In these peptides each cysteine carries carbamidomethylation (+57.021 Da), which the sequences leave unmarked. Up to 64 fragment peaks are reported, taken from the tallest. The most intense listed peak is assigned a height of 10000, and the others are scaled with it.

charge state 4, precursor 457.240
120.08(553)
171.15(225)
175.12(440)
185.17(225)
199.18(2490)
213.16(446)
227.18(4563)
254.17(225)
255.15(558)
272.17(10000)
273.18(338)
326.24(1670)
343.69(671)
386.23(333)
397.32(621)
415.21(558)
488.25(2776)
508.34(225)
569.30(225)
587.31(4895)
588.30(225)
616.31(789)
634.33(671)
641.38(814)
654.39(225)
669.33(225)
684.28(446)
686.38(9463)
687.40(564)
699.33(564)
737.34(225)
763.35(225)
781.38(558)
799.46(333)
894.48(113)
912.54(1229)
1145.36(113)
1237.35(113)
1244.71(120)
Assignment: DSQNQNPRSLPGFLPR [high, 90%]; else DLKPENIM[Oxidation]LSSQGHIK [very low, 5%]
The fragments do not clearly separate these candidates.
Modified residues: none
Elemental formula: C78H124N26O25
Calculated monoisotopic mass: 1824.9231 Da
Explained intensity: 46%
Backbone bonds with an ion: 3 of 15
Order not shown by the fragments: D1-S9, P11-L14, P15-R16
Explained peaks (best match): y2 272.17 | y6 686.38 | y6^2+ 343.69 | y2-NH3 255.15 | y7-H2O 781.38 | F immonium 120.08 | y7 799.46 | y2-H2O 254.17

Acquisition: Digestion of the proteins employed trypsin. MS2 resolution: low (0.5 m/z tolerance).